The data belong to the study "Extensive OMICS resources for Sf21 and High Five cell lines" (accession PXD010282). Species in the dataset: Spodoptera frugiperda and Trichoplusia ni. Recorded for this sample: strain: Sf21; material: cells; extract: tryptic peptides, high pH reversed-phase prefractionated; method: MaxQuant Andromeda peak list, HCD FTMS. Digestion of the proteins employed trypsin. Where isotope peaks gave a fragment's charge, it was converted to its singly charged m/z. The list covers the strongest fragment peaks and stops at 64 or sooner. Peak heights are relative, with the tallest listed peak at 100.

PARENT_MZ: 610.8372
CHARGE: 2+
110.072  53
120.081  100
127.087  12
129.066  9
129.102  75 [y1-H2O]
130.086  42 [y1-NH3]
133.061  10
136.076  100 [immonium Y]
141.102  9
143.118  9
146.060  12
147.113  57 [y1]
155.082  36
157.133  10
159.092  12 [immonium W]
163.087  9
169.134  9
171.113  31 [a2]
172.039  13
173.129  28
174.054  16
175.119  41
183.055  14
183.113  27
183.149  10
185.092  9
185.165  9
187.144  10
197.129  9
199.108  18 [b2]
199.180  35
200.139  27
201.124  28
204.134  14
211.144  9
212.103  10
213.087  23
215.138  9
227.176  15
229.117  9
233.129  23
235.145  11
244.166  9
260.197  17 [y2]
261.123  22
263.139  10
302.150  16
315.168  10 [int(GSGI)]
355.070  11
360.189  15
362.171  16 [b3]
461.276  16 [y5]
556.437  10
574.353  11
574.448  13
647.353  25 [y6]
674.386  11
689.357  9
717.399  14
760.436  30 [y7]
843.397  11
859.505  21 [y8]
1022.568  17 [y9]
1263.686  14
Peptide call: TPYVIWGSGIK [very strong]
PTMs: none
Elemental formula: C59H89N13O15
Theoretical neutral mass: 1219.6601 Da
Precursor neutral mass: 1219.660 Da